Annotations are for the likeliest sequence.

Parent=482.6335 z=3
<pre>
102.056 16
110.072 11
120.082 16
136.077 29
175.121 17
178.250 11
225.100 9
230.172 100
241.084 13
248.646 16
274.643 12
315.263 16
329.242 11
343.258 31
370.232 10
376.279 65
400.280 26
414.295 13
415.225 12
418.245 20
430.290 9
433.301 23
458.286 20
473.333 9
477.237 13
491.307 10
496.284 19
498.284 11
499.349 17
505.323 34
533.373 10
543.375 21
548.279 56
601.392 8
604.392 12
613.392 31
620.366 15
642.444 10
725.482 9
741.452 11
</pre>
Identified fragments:
mz,ion
102.056,E immonium
230.172,whole tag
315.263,a1
343.258,b1
376.279,y1
400.280,b2
499.349,b3
505.323,y2
613.392,b4
741.452,b6
Match: [TMT6plex]-IGVNAGSLEK[TMT6plex], 0.99
Modifications: a TMT 6/10/11-plex tag on the N-terminus and a TMT 6/10/11-plex tag on K10; Theoretical neutral mass: 1444.8655 Da; Mass error: +9.1 ppm; Bonds covered: 7 of 9; Taxon: Desulfitobacterium hafniense; Observed mass: 1444.879 Da

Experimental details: Sample organism: Desulfitobacterium hafniense DCB-2. Enzymatic digestion was performed using trypsin. Mass spectrometer Orbitrap Fusion Lumos, fragmentation HCD.